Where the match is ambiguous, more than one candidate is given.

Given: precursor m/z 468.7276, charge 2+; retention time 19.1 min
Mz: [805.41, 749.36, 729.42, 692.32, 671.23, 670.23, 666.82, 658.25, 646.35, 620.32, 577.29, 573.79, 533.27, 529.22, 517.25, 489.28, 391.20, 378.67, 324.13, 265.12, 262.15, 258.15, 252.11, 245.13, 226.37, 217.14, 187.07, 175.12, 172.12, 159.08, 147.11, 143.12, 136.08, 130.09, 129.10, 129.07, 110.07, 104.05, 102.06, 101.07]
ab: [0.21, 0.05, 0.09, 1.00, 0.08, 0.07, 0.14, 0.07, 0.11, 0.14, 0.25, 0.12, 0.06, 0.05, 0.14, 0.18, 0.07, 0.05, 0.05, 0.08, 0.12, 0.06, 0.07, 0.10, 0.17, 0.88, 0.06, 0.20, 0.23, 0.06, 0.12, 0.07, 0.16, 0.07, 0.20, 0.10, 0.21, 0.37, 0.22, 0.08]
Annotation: y_6 = 692.32; a_2 = 217.14; immonium M = 104.05; y_5 = 577.29; immonium E = 102.06; y_7 = 805.41; y_1 = 175.12; y_2 = 262.15; b_2 = 245.13; y_3 = 391.20
Best hit: MIDSVESR (99%)
PTMs: none
Theoretical neutral mass: 935.4382 Da
Mass error: +2.6 ppm
Bonds covered: 6 of 7
Source protein: Phosphatidylinositol-3,5-bisphosphate 3-phosphatase MTMR4 (MTMR4, Q9NYA4)
Protein positions: 75-82
Species: Homo sapiens
Measured neutral mass: 935.441 Da
Residues whose order the peaks leave open: S4-V5

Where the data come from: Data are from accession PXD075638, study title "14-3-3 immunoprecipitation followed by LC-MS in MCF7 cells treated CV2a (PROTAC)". Organism: Homo sapiens. The sample: strain: MCF7; material: cells; extract: pan-14-3-3 immunoprecipitation. Proteins were digested with trypsin. Mass spectrometer Orbitrap Exploris 480, fragmentation HCD.